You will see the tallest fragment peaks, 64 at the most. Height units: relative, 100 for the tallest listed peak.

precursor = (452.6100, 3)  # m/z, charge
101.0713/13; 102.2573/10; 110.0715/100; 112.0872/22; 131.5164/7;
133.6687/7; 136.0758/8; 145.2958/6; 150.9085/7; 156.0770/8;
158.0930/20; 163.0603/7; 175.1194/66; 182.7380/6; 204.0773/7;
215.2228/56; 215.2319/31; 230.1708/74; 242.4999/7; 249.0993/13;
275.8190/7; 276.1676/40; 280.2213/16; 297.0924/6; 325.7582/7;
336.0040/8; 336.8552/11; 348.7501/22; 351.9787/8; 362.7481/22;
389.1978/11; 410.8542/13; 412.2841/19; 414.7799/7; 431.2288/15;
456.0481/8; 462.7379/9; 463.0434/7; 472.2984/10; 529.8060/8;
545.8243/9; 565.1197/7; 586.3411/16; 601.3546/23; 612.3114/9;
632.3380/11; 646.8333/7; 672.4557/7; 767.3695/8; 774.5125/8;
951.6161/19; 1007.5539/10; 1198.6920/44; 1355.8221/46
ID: (tmt)-K(tmt)HVQETR
Probability correct: 95%
Close rivals: -
Precursor mass error: -0.4 ppm
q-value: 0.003
From protein: Transport and Golgi organization protein 1 homolog (MIA3, Q5JRA6)
Residues: 1246-1252
Species: Homo sapiens
Residues whose order the peaks leave open: K1-H2
Peak labels: 101.07 immonium Q | 110.07 immonium H | 112.09 immonium R-NH3 | 158.09 y1-NH3+ | 175.12 y1+ | 230.17 intact tag | 276.17 y2+ | 362.75 b2++ | 412.28 b3++ | 632.34 y5+ | 951.62 b4+ | 1355.82 parent+

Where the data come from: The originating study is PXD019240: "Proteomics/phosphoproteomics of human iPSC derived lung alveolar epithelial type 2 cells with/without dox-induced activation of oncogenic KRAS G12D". Species: Homo sapiens. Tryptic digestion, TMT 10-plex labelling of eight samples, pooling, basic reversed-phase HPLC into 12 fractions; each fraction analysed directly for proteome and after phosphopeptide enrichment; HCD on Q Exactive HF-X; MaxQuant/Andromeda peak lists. Sample conditions: strain: iPSC line with NKX2-1 GFP and SFTPC tdTomato reporters; material: iPSC-derived alveolar epithelial type 2 cells; genotype: doxycycline-inducible KRAS G12D in AAVS1; extract: whole proteome; tmt mix: doxycycline vs vehicle. The proteins had been digested by trypsin. MS instrument: Q Exactive HF-X. Fragments with a clear isotope pattern were recalculated as singly charged ions.